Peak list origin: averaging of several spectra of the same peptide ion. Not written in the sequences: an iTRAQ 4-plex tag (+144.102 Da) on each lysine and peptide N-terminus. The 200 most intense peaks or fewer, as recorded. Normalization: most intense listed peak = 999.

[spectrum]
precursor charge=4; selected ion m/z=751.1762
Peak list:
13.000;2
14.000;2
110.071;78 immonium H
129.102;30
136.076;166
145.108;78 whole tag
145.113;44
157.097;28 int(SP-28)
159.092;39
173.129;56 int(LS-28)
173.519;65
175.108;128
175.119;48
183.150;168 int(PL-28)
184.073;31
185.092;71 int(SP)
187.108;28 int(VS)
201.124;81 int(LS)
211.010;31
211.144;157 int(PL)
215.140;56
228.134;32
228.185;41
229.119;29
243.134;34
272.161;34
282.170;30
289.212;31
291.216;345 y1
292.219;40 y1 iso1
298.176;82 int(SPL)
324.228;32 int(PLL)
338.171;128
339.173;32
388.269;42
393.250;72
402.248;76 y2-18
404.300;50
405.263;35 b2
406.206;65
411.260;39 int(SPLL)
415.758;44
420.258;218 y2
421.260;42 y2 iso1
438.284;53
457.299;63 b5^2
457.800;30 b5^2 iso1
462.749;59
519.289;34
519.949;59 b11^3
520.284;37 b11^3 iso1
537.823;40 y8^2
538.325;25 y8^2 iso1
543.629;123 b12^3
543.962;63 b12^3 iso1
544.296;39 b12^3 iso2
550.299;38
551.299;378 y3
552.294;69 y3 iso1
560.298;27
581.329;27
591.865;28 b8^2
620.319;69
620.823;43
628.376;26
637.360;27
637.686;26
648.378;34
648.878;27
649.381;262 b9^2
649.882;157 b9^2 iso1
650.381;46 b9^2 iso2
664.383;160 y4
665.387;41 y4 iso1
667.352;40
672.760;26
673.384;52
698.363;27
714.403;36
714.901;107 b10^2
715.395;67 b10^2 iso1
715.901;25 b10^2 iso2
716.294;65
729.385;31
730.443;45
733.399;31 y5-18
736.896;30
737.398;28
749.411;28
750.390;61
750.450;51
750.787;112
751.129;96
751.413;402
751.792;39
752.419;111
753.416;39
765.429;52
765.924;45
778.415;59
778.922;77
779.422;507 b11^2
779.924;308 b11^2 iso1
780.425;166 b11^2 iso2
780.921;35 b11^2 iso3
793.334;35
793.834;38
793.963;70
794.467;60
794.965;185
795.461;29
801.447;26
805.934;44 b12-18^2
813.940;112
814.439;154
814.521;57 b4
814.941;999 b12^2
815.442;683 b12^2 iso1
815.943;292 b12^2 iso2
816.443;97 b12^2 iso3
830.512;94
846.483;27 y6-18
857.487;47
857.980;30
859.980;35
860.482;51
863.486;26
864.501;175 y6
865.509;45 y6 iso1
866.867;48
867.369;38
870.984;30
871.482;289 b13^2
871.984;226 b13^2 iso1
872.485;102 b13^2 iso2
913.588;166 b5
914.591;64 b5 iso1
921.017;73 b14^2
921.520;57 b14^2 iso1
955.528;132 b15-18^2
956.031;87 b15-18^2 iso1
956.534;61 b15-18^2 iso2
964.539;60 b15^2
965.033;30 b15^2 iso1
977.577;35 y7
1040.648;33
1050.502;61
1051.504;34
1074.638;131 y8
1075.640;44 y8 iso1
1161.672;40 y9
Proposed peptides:
1. FIHKVPATDMEALVSPLLSLMEK (99%)
PTMs: only the fixed ones
Chemical formula: C129[13C]9H229N30[15N]3O36S2
Calculated monoisotopic mass: 3000.6757 Da
Bond coverage: 17 of 22

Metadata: Organism: Plasmodium falciparum. Fragmented using HCD.